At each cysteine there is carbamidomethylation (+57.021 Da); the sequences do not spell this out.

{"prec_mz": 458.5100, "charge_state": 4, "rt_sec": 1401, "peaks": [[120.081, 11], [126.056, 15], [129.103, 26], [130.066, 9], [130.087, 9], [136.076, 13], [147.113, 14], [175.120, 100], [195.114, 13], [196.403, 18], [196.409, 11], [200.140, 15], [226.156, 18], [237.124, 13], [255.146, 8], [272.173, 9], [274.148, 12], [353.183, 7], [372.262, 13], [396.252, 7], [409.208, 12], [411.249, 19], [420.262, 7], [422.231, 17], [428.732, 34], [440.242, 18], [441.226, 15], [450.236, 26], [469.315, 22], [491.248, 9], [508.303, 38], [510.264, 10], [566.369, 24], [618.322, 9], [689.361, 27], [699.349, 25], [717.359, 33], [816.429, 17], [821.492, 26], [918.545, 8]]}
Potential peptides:
1. KPGPYSSVPPPSAPPPKK, probability 0.99
Modifications: none | Formula: C86H135N21O23 | Mass error: +3.8 ppm | Bond coverage: 9 of 17 | Protein match: Nucleolar and coiled-body phosphoprotein 1 (NOLC1, Q14978) | Taxon: Homo sapiens | Measured neutral mass: 1830.011 Da
Marked peaks: 129.103 -> y1-H2O; 130.087 -> y1-NH3; 136.076 -> immonium Y; 147.113 -> y1; 226.156 -> b2; 353.183 -> internal-PPSA; 372.262 -> y3; 411.249 -> y8^2+; 420.262 -> internal-PPPK; 450.236 -> internal-PPPSA; 469.315 -> y4; 508.303 -> y10^2+; 566.369 -> y5; 689.361 -> a7; 699.349 -> b7-H2O; 717.359 -> b7; 816.429 -> b8; 821.492 -> y8; 918.545 -> y9

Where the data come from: organism=Homo sapiens. Sample details: strain: HEK293; material: cells; fraction: 11. Fragmented using HCD.